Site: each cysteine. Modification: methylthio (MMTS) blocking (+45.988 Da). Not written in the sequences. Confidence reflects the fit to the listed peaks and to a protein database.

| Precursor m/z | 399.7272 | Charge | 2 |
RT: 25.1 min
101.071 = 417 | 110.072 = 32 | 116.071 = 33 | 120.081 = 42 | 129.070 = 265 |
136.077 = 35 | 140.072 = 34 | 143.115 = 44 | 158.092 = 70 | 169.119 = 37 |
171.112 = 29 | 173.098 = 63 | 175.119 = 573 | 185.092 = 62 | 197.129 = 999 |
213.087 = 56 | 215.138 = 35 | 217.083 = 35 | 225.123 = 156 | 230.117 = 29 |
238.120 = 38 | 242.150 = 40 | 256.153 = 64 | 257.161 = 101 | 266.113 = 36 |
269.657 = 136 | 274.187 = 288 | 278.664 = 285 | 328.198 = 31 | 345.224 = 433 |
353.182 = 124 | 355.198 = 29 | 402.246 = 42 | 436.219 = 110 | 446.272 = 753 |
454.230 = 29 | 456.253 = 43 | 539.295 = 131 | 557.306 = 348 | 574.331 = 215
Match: [-17.0265]-QLQTAVR, 0.60; else [-17.0265]-QLQATVR, 0.15
The peaks leave doubt about the order of one residue pair.
Measured neutral mass: 797.440 Da
Peak labels for the leading candidate: 175.119 y1+; 274.187 y2+; 345.224 y3+; 446.272 y4+; 574.331 y5+; 225.123 b2+; 353.182 b3+; 454.230 b4+; 158.092 y1-NH3+; 257.161 y2-NH3+; 328.198 y3-NH3+; 557.306 y5-NH3+; 278.664 y5-H2O++; 436.219 b4-H2O+; 197.129 a2+; 171.112 internal AV; 242.150 internal LQ; 101.071 Imm-Q

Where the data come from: Derived from Gallus gallus. Experimental condition: strain: specific-pathogen-free White Leghorn; material: spleen; time: 4 days post-infection. Peptides were generated by digestion with trypsin. What were the spectra measured on? Q Exactive.